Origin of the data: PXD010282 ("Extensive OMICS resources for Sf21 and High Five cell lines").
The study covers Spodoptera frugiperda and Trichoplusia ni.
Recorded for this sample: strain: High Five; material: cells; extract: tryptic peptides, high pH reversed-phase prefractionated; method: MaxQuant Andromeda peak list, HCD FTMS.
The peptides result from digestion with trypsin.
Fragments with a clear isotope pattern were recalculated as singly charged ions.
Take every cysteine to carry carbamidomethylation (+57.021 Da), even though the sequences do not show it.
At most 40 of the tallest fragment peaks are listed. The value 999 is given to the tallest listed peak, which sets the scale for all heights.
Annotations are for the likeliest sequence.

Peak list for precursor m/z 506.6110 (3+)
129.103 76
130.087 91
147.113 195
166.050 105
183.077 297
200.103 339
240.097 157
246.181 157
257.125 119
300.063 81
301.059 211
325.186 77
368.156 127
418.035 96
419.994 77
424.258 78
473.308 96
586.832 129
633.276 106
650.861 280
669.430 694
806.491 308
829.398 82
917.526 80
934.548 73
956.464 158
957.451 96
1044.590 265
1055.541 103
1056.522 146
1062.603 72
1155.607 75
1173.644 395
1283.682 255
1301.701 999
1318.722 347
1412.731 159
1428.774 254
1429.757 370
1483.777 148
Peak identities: 147.113 is y1, 246.181 is y2, 473.308 is y4, 669.430 is y6, 806.491 is y7, 934.548 is y8, 1062.603 is y9, 1318.722 is y11, 200.103 is b2, 129.103 is y1-H2O, 130.087 is y1-NH3, 917.526 is y8-NH3, 1173.644 is y10-NH3, 1301.701 is y11-NH3, 1429.757 is y12-NH3, 183.077 is b2-NH3, 257.125 is int(QQ), 325.186 is int(PVQ), 424.258 is int(PVQV)
Proposed peptide: AQQQQQHPVQVVK
How sure: almost certain
Modifications: none; Formula: C65H108N22O20; Precursor error: +0.1 ppm; Share of listed intensity explained: 61%; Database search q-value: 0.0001; Protein's organism: Trichoplusia ni; Stretches of unproven order: A1-Q2, P8-V9, Q10-V11